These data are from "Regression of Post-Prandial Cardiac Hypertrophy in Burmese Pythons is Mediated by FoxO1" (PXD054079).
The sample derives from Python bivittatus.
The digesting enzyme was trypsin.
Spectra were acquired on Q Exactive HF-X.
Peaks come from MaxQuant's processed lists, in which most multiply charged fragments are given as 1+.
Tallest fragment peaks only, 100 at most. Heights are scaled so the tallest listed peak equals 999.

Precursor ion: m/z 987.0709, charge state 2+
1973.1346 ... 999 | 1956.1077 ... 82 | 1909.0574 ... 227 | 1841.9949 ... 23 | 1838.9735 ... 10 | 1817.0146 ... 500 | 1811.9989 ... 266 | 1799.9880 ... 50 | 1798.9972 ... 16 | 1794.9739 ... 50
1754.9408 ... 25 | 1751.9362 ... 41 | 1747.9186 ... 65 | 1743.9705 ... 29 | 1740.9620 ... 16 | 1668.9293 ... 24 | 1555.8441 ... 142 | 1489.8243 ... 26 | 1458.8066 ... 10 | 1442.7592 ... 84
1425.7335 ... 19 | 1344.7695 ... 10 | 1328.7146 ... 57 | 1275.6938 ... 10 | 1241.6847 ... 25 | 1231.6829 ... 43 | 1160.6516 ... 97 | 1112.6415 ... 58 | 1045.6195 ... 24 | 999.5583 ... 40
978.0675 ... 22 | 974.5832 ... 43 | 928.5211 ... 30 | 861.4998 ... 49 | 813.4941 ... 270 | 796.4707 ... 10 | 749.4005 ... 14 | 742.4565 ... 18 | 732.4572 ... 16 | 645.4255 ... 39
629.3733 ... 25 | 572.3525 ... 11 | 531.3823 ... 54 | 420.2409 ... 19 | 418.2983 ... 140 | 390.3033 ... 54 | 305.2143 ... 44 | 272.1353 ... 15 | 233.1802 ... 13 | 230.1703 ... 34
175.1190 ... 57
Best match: (+304.21)-LLNSELADALGGLLNR
Estimated confidence: confident
Lower-ranked matches: none found
Monoisotopic mass: 1972.1278 Da
Precursor error: -0.3 ppm
Explained intensity: 62%
Bond coverage: 13 of 15
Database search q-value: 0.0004
Protein's organism: Python bivittatus
Measured neutral mass: 1972.127 Da
Marked peaks: 1973.1346 -> precursor, 813.4941 -> y(8), 1555.8441 -> y(15), 418.2983 -> b(1), 1160.6516 -> b(8), 1442.7592 -> y(14), 1112.6415 -> y(11), 175.1190 -> y(1), 1328.7146 -> y(13), 531.3823 -> b(2), 390.3033 -> a(1), 861.4998 -> b(5), 305.2143 -> whole tag, 974.5832 -> b(6), 1231.6829 -> b(9), 999.5583 -> y(10), 645.4255 -> b(3), 928.5211 -> y(9), 629.3733 -> y(6), 1241.6847 -> y(12), 1045.6195 -> b(7), 978.0675 -> precursor-H2O²⁺, 1425.7335 -> y(14)-NH3, 742.4565 -> y(7), 732.4572 -> b(4), 272.1353 -> y(2)-NH3, 572.3525 -> y(5), 1458.8066 -> b(12), 1344.7695 -> b(10), 796.4707 -> y(8)-NH3